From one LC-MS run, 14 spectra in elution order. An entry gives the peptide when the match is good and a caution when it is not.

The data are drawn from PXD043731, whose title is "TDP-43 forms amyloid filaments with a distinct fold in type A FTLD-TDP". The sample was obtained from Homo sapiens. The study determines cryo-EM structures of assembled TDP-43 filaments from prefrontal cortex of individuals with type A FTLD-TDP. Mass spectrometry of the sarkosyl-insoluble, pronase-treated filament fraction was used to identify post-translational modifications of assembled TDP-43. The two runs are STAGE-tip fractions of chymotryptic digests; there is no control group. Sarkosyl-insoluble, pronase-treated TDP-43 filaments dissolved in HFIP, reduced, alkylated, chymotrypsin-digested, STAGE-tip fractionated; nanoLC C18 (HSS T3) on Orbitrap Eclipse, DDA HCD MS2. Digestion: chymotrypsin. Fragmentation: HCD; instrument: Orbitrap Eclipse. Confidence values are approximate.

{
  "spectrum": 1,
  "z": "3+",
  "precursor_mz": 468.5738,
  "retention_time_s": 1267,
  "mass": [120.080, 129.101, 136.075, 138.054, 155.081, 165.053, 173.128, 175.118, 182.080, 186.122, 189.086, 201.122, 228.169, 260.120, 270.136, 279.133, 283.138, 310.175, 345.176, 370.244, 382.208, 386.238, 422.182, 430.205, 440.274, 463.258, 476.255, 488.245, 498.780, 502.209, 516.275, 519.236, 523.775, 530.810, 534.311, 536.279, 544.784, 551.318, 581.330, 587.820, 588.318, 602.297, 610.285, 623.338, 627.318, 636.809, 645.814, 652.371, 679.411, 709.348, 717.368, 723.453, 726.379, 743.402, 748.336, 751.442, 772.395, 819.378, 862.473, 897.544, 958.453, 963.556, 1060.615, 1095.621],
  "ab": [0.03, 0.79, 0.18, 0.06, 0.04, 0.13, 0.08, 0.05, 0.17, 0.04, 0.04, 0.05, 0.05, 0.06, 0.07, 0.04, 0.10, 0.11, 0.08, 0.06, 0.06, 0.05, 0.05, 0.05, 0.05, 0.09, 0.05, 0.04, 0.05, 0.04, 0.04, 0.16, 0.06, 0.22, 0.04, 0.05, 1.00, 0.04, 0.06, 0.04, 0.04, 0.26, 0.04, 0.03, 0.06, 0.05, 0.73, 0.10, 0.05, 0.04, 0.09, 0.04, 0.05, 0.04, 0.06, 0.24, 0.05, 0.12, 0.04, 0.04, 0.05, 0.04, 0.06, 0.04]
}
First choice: ISDIRAGTAPSC(+57.02)R (confident)
Monoisotopic mass: 1402.6987 Da
Intensity explained: 42%
Source protein: Coronin-7 (CORO7, P57737)
Stretches of unproven order: G7-A9, S11-C12
Peak annotations:
175.118  y1
422.182  y3
519.236  y4
260.120  y4^2
748.336  y7
819.378  y8
488.245  y9^2
544.784  y10^2
602.297  y11^2
645.814  y12^2
201.122  b2
502.209  y4-NH3
958.453  y9-NH3
536.279  y10-NH3^2
636.809  y12-H2O^2
173.128  a2

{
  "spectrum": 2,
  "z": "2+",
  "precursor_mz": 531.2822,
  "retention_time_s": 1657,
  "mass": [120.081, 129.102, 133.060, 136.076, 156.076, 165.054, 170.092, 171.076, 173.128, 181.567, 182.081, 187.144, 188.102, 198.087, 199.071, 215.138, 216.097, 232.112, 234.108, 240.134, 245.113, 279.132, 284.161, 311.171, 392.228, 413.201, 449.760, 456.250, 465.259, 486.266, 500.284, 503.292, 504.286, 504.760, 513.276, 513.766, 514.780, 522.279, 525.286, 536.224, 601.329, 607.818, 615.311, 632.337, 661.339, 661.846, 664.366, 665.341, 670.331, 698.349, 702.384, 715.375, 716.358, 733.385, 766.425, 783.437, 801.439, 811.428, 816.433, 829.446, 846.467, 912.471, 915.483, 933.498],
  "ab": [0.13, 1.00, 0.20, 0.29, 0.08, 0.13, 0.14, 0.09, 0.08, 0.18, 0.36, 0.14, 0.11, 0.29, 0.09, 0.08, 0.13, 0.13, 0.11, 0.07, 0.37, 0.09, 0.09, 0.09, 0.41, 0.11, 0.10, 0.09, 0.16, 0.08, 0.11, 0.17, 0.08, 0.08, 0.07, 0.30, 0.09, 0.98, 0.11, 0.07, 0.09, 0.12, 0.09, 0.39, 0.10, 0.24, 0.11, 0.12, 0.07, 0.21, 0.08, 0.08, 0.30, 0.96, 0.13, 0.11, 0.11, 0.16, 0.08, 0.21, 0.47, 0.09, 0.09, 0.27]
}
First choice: QSITERITN (confident)
Monoisotopic mass: 1060.5513 Da
Intensity explained: 52%
Source protein: Exocyst complex component 4 (EXOC4, Q96A65)
Stretches of unproven order: none
Peak annotations:
133.060  y1
234.108  y2
503.292  y4
632.337  y5
733.385  y6
846.467  y7
933.498  y8
216.097  b2
715.375  b6
465.259  b8^2
486.266  y4-NH3
615.311  y5-NH3
716.358  y6-NH3
829.446  y7-NH3
915.483  y8-H2O
198.087  b2-H2O
199.071  b2-NH3
311.171  b3-H2O
413.201  b4-NH3
698.349  b6-NH3
811.428  b7-NH3
912.471  b8-NH3
456.250  b8-H2O^2
188.102  a2
522.279  parent-H2O^2
187.144  internal IT-CO
215.138  internal IT
500.284  internal ITER

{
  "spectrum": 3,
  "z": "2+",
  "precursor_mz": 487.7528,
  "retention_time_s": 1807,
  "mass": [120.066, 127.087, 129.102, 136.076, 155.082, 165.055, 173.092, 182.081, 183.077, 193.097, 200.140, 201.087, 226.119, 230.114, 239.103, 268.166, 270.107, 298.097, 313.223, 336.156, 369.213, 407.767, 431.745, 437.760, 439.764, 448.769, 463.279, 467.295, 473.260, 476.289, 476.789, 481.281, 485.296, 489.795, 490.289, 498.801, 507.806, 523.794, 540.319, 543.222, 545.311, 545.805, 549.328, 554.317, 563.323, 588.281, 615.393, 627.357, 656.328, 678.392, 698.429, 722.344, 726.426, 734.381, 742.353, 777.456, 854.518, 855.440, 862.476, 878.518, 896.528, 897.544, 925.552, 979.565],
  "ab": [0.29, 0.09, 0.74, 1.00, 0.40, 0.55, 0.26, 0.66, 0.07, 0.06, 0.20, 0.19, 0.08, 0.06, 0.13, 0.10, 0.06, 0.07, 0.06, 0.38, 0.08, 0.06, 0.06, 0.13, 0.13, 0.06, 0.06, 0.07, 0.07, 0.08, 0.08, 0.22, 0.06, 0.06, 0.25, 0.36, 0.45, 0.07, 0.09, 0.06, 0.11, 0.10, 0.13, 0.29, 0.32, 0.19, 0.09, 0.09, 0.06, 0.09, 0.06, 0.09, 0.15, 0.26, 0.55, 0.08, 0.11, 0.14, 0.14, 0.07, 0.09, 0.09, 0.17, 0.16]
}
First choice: AKIC(+57.02)DPGLT (probable)
Monoisotopic mass: 973.4903 Da
Intensity explained: 13%
Source protein: Calcium/calmodulin-dependent protein kinase type II subunit beta (CAMK2B, Q13554)
Stretches of unproven order: A1-K2, C4-D5, P6-G7
Peak annotations:
120.066  y1
200.140  b2
313.223  b3
588.281  b5
742.353  b7
855.440  b8
369.213  y4-H2O

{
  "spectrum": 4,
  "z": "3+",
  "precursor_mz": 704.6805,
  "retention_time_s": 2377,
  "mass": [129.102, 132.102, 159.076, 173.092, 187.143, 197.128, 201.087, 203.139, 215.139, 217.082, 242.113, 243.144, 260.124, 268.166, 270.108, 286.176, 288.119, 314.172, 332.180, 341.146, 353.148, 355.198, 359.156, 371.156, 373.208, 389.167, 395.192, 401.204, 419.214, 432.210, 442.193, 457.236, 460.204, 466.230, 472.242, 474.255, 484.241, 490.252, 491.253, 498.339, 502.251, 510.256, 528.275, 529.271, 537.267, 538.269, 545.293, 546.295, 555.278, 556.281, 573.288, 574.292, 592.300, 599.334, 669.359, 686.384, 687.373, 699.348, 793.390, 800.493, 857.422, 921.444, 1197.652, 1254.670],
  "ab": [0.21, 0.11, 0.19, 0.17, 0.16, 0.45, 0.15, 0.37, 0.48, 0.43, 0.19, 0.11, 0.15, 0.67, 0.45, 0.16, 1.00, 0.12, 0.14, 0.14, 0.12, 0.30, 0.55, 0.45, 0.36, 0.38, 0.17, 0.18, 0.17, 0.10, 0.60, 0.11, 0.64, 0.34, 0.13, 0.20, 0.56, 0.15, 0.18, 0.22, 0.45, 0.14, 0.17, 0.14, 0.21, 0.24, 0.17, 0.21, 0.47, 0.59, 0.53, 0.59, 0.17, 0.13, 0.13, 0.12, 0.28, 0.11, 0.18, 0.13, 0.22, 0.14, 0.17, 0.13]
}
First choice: GGGVGAGAGGGC(+57.02)GPGGADSSKPRIL (probable)
Monoisotopic mass: 2111.0178 Da
Intensity explained: 9%
Source protein: Ras-related GTP-binding protein C (RRAGC, Q9HB90)
Stretches of unproven order: G1-V4, G5-A6, G7-A8, G9-C12, P14-D18, S19-K21, P22-I24
Peak annotations:
132.102  y1
498.339  y4
800.493  y7
1197.652  y12
599.334  y12^2
1254.670  y13
793.390  y17^2
857.422  y19^2
921.444  y21^2
699.348  y14-NH3^2

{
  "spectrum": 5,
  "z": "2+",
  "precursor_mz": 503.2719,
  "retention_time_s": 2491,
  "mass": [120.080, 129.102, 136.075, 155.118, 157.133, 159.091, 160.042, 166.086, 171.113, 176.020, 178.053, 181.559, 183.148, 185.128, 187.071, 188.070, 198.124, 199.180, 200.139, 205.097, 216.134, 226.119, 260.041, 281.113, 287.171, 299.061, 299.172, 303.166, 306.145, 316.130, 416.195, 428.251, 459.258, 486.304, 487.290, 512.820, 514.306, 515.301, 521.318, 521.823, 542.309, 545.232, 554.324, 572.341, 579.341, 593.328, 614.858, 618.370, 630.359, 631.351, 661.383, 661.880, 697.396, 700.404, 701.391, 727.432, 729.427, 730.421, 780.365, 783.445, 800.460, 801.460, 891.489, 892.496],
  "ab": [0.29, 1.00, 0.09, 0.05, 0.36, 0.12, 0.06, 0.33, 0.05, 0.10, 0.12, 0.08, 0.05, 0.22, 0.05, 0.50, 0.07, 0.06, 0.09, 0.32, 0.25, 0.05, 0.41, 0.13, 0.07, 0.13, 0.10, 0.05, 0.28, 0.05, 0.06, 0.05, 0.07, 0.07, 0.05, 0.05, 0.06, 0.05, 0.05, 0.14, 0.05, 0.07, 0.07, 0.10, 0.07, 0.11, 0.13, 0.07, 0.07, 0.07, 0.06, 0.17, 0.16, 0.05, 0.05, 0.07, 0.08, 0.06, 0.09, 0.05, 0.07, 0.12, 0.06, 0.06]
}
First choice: AKSTALQTW (confident)
Monoisotopic mass: 1004.5291 Da
Intensity explained: 16%
Source protein: FACT complex subunit SPT16 (SUPT16H, Q9Y5B9)
Stretches of unproven order: A1-K2, T4-A5
Peak annotations:
205.097  y1
306.145  y2
200.139  b2
287.171  b3
459.258  b5
572.341  b6
700.404  b7
416.195  y3-H2O
554.324  b6-H2O
783.445  b8-H2O
159.091  W immonium

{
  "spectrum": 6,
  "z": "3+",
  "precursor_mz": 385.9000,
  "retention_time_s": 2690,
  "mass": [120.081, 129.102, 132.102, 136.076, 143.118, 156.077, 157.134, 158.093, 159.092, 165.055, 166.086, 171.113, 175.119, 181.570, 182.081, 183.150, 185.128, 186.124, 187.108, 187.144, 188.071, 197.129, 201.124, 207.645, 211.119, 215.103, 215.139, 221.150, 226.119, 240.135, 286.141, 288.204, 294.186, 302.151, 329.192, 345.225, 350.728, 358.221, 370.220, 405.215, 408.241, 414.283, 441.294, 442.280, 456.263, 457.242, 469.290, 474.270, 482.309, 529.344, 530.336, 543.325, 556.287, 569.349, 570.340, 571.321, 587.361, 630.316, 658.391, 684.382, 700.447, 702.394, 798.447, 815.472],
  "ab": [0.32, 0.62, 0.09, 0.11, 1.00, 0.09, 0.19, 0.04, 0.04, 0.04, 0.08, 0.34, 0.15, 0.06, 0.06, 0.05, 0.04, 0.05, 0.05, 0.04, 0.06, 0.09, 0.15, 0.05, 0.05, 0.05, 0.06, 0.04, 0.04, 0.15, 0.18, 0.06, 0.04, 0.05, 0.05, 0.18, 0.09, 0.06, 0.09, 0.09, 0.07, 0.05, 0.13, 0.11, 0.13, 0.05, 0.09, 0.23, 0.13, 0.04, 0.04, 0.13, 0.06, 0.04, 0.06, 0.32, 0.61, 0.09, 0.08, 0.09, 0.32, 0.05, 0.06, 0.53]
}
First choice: AVAVDLGNRKL (confident)
Monoisotopic mass: 1154.6772 Da
Intensity explained: 40%
Source protein: Polyribonucleotide nucleotidyltransferase 1, mitochondrial (PNPT1, Q8TCS8)
Stretches of unproven order: A1-V2, A3-V4, N8-K10
Peak annotations:
132.102  y1
530.336  y4
587.361  y5
294.186  y5^2
700.447  y6
350.728  y6^2
815.472  y7
408.241  y7^2
171.113  b2
570.340  y5-NH3
798.447  y7-NH3
143.118  a2
286.141  internal AVD

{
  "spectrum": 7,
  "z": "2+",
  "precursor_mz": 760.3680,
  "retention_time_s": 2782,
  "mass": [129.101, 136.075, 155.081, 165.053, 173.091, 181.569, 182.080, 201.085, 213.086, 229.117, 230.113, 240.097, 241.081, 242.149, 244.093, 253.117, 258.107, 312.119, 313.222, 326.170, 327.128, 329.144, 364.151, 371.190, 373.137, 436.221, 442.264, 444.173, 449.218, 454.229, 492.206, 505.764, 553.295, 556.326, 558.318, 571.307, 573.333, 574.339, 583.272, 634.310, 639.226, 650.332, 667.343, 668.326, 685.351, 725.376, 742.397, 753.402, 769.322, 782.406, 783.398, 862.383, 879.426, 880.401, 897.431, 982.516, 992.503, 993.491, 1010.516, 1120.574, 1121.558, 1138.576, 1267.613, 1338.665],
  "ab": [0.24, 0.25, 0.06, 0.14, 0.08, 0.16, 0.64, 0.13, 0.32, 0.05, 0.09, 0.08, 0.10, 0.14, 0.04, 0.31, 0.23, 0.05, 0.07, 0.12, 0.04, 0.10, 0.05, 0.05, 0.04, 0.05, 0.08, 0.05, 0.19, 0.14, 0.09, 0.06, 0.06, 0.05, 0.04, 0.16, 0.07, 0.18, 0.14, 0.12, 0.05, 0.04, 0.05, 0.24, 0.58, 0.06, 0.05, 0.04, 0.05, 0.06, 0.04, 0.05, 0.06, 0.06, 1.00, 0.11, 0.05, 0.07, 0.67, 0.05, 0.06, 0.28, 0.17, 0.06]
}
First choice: KLAEENPDLQEAY (confident)
Monoisotopic mass: 1518.7202 Da
Intensity explained: 83%
Source protein: Ganglioside-induced differentiation-associated protein 1 (GDAP1, Q8TB36)
Stretches of unproven order: K1-A3
Peak annotations:
182.080  y1
253.117  y2
313.222  b3
442.264  b4
571.307  b5
685.351  b6
782.406  b7
897.431  b8
449.218  b8^2
1010.516  b9
505.764  b9^2
1138.576  b10
1267.613  b11
634.310  b11^2
1338.665  b12
364.151  y3-H2O
492.206  y4-H2O
553.295  b5-H2O
667.343  b6-H2O
668.326  b6-NH3
879.426  b8-H2O
880.401  b8-NH3
992.503  b9-H2O
993.491  b9-NH3
1120.574  b10-H2O
1121.558  b10-NH3
982.516  a9
173.091  internal AE-CO
201.085  internal AE
213.086  internal PD
229.117  internal DL
230.113  internal QE-CO
240.097  internal QE-H2O
242.149  internal LQ
244.093  internal EN
258.107  internal QE
326.170  internal PDL
327.128  internal NPD
329.144  internal QEA
371.190  internal LQE
373.137  internal EEN
444.173  internal AEEN
454.229  internal PDLQ
583.272  internal PDLQE
136.075  Y immonium

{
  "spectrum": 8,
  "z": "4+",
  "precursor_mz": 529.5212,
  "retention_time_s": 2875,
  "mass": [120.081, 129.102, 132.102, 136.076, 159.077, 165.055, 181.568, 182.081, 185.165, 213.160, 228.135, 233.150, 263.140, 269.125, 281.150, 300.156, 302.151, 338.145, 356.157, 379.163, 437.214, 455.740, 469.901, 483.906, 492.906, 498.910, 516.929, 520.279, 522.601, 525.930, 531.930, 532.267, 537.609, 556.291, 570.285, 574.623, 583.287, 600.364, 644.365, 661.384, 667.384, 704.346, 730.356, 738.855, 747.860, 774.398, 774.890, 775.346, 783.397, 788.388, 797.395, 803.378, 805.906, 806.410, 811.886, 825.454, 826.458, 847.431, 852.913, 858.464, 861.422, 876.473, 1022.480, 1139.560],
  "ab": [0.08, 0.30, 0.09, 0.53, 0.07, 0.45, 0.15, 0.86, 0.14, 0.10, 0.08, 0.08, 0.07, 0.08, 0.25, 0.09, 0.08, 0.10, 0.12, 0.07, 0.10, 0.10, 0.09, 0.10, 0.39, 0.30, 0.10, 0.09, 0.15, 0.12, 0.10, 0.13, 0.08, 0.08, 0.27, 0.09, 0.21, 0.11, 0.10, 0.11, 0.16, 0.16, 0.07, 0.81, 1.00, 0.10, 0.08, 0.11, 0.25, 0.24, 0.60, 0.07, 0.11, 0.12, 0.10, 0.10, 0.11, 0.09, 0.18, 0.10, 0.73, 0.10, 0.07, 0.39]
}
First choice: C(+57.02)GSKDNIKHVPGGGSVQIVY (probable)
Monoisotopic mass: 2114.0579 Da
Intensity explained: 60%
Source protein: Microtubule-associated protein tau (MAPT, P10636)
Stretches of unproven order: C1-I7, K8-V10, P11-G14
Peak annotations:
182.081  y1
281.150  y2
775.346  b7
1139.560  b10
570.285  b10^2
704.346  b14^2
469.901  b14^3
747.860  b15^2
498.910  b15^3
797.395  b16^2
531.930  b16^3
861.422  b17^2
574.623  b17^3
263.140  y2-H2O
1022.480  b9-H2O
738.855  b15-H2O^2
788.388  b16-H2O^2
852.913  b17-NH3^2
185.165  internal IV-CO
213.160  internal IV
228.135  internal NI
269.125  internal PGGG
356.157  internal PGGGS
136.076  Y immonium
532.267  b16^3+i

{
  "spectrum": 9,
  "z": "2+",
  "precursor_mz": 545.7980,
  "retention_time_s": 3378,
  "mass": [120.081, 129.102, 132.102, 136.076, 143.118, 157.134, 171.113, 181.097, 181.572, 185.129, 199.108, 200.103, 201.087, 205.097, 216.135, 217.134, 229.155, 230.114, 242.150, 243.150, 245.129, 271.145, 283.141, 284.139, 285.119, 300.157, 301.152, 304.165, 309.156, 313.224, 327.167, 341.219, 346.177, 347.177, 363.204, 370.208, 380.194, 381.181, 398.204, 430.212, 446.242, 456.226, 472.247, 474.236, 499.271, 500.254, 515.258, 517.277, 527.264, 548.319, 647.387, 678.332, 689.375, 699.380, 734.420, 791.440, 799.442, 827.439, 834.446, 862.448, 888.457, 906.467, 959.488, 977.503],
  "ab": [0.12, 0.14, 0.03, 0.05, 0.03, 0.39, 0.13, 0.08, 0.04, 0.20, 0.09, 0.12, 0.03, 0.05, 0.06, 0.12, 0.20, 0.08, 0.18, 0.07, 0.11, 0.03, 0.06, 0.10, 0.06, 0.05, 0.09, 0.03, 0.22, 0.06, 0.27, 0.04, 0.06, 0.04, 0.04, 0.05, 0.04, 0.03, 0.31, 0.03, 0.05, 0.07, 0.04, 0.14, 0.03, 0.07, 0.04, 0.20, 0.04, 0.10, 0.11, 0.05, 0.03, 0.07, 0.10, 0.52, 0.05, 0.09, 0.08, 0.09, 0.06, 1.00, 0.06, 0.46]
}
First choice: LADGSVRYPI (confident)
Monoisotopic mass: 1089.5819 Da
Intensity explained: 48%
Stretches of unproven order: none
Peak annotations:
132.102  y1
229.155  y2
548.319  y4
647.387  y5
734.420  y6
791.440  y7
906.467  y8
977.503  y9
185.129  b2
300.157  b3
699.380  b7
862.448  b8
959.488  b9
888.457  y8-H2O
157.134  a2
834.446  a8
136.076  Y immonium

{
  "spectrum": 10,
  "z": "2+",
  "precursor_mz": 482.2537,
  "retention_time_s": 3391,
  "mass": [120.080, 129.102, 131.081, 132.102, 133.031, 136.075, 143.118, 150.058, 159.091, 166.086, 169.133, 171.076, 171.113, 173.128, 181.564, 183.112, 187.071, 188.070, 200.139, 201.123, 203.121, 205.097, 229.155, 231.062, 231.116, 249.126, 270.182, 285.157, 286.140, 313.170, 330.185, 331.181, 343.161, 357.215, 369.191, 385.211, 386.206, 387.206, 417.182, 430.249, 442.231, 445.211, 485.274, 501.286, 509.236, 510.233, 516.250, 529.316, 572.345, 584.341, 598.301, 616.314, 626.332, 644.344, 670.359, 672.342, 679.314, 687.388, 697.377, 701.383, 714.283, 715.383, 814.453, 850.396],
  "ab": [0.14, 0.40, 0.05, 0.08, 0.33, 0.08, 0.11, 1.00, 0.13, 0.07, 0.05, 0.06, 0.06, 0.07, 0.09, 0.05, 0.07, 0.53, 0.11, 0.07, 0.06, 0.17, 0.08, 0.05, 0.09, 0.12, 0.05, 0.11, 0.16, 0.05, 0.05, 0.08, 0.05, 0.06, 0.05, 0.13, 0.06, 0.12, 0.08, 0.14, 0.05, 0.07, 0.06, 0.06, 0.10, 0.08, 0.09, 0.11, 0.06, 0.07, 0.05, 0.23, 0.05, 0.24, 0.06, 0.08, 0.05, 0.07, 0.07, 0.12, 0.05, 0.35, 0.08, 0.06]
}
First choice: AKMVVDAVM (confident)
Monoisotopic mass: 962.4929 Da
Intensity explained: 42%
Source protein: T-complex protein 1 subunit eta (CCT7, Q99832)
Stretches of unproven order: A1-K2
Peak annotations:
150.058  y1
249.126  y2
200.139  b2
331.181  b3
430.249  b4
529.316  b5
644.344  b6
715.383  b7
814.453  b8
231.116  y2-H2O
417.182  y4-H2O
516.250  y5-H2O
183.112  b2-NH3
313.170  b3-H2O
626.332  b6-H2O
697.377  b7-H2O
687.388  a7
286.140  internal VDA
330.185  internal MVV
385.211  internal VVDA
445.211  internal MVVD

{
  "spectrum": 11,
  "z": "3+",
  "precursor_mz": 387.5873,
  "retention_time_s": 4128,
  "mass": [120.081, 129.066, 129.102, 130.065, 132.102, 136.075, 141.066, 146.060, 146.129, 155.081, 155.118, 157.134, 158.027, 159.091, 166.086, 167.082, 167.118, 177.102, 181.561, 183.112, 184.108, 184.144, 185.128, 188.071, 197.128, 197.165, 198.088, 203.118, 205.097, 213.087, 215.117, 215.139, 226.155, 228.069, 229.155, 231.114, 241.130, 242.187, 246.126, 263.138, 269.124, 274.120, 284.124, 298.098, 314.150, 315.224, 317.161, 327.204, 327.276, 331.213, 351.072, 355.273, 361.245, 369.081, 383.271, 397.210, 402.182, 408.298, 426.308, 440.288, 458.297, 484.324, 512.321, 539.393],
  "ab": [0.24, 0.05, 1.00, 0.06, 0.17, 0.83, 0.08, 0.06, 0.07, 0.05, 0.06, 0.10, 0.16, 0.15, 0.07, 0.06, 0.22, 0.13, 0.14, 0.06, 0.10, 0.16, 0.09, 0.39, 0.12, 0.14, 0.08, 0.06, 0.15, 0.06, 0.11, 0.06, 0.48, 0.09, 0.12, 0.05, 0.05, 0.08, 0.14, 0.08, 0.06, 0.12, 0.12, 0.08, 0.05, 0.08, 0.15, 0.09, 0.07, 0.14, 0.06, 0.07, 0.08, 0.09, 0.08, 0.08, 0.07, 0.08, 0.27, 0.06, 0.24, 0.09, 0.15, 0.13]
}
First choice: ALKILYPKTL via the M+1 peak (confident)
Monoisotopic mass: 1158.7376 Da
Intensity explained: 28%
Source protein: Protein phosphatase 3 catalytic subunit alpha (PPP3CA, Q08209)
Stretches of unproven order: A1-L2, K3-I4, K8-T9
Peak annotations:
132.102  y1
361.245  y3
458.297  y4
185.128  b2
426.308  b4
539.393  b5
215.139  y2-H2O
440.288  y4-H2O
167.118  b2-H2O
408.298  b4-H2O
157.134  a2
327.204  internal PKT
355.273  internal LKI
136.075  Y immonium

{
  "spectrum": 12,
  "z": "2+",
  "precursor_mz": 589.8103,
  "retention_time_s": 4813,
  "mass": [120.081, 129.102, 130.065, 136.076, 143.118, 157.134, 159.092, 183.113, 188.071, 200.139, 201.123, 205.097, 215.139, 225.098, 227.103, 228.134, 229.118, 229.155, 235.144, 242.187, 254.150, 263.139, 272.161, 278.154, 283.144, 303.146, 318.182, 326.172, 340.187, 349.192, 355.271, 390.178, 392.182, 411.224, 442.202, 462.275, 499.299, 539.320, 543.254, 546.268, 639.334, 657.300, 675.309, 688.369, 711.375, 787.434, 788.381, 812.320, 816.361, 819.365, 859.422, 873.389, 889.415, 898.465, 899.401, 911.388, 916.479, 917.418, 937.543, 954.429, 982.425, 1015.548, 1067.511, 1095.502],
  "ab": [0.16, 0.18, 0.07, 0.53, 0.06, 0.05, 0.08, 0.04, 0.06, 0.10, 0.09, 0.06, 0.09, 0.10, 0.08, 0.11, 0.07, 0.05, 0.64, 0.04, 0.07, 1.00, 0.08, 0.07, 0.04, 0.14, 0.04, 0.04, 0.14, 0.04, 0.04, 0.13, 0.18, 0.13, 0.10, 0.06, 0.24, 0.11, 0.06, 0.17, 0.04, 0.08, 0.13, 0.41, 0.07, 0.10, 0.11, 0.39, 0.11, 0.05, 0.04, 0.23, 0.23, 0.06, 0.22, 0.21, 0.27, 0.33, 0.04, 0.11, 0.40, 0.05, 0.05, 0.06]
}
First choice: YVEVPELAKM (confident)
Monoisotopic mass: 1177.6053 Da
Intensity explained: 41%
Source protein: Probable ATP-dependent RNA helicase DDX46 (DDX46, Q7L014)
Stretches of unproven order: P5-E6, K9-M10
Peak annotations:
278.154  y2
349.192  y3
462.275  y4
688.369  y6
787.434  y7
916.479  y8
1015.548  y9
263.139  b2
392.182  b3
898.465  y8-H2O
235.144  a2
326.172  internal EVP
340.187  internal PEL
411.224  internal PELA
539.320  internal PELAK
136.076  Y immonium

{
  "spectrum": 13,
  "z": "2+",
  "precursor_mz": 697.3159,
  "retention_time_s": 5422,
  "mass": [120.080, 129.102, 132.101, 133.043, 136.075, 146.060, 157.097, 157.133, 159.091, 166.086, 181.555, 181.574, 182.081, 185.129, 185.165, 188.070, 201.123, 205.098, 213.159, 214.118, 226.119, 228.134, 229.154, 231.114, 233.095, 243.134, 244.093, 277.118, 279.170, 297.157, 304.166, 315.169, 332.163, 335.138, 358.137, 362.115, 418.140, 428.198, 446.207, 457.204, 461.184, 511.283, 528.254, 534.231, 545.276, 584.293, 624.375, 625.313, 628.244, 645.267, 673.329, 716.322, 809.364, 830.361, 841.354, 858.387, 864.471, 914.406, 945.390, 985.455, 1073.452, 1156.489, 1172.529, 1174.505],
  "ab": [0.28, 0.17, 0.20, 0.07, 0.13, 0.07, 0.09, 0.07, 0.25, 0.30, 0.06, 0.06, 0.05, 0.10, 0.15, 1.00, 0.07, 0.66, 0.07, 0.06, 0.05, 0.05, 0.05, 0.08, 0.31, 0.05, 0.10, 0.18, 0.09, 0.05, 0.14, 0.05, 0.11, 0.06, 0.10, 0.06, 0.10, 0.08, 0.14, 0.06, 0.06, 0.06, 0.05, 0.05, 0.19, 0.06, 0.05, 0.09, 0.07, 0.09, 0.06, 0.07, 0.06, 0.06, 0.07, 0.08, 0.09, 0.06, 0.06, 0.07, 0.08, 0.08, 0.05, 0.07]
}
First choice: TMVNVGMNDQVW (confident)
Monoisotopic mass: 1392.6166 Da
Intensity explained: 30%
Source protein: Tectonin beta-propeller repeat-containing protein 1 (TECPR1, Q7Z6L1)
Stretches of unproven order: T1-M2, G6-Q10
Peak annotations:
205.098  y1
304.166  y2
233.095  b2
332.163  b3
446.207  b4
545.276  b5
428.198  b4-H2O
528.254  b5-NH3
830.361  b8-NH3
358.137  internal NDQ
418.140  internal GMND
457.204  internal NDQV
159.091  W immonium

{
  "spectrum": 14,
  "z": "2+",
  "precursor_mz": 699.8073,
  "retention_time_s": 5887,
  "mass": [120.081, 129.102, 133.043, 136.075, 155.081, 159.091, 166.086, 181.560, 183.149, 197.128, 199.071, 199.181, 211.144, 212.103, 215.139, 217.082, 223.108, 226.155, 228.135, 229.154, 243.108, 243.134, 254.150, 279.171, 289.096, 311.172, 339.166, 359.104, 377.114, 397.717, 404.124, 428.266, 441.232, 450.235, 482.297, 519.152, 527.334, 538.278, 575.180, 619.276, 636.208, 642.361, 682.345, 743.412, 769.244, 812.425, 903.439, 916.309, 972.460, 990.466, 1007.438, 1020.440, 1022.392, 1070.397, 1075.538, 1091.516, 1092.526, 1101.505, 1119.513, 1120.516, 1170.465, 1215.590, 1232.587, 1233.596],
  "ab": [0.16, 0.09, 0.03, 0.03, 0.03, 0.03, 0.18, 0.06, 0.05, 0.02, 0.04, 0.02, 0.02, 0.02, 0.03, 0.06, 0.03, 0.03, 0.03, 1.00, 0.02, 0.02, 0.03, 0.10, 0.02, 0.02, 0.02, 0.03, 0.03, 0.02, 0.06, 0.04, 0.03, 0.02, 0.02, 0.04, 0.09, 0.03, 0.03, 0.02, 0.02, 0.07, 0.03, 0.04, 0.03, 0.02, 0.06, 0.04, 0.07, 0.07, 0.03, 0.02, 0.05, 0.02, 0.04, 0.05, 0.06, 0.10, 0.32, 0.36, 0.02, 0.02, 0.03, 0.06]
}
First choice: SYDC(+57.02)GADFPGVPL via the M+1 peak (likely)
Peak annotations:
229.154  y2
482.297  y5
769.244  b7
916.309  b8
1070.397  b10
211.144  y2-H2O
636.208  b6-H2O
223.108  a2
254.150  internal PGV
289.096  internal C(+57.02)GA
404.124  internal DC(+57.02)GA
120.081  F immonium
133.043  C(cam) immonium
136.075  Y immonium